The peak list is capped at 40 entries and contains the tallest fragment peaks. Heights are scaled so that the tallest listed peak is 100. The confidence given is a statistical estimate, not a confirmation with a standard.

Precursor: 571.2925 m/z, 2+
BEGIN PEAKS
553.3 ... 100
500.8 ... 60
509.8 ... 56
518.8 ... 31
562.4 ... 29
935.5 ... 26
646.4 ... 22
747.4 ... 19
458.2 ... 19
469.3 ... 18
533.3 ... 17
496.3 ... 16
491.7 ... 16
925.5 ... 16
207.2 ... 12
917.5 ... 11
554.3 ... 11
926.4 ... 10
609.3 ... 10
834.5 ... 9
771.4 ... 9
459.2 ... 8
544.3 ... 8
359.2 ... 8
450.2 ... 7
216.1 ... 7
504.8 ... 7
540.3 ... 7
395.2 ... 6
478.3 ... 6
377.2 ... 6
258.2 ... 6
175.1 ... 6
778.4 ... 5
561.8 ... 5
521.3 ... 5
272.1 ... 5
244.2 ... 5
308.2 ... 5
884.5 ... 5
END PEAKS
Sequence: APHAGVLTSTTS [almost certain]
Chemical formula: C48H80N14O18
Calculated monoisotopic mass: 1140.5775 Da
Precursor error: -6.2 ppm
Explained intensity: 35%
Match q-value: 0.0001
Ions assigned:
y2	207.2
y3	308.2
b4-H2O	359.2
y4	395.2
y5	496.3
b11^2	518.8
b6	533.3
parent-H2O^2	562.4
y6	609.3
b7	646.4
b8	747.4
b9	834.5
b10-H2O	917.5
b10	935.5

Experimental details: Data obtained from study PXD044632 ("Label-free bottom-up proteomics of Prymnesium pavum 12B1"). This sample is of Prymnesium parvum origin. The sample: strain: 12B1; material: lyophilized cell pellet; extract: tryptic peptides (urea/SDS lysate). The protein sample was treated with trypsin for digestion. Recorded with CID fragmentation (instrument: Orbitrap Fusion). MS2 resolution: low (0.5 m/z tolerance).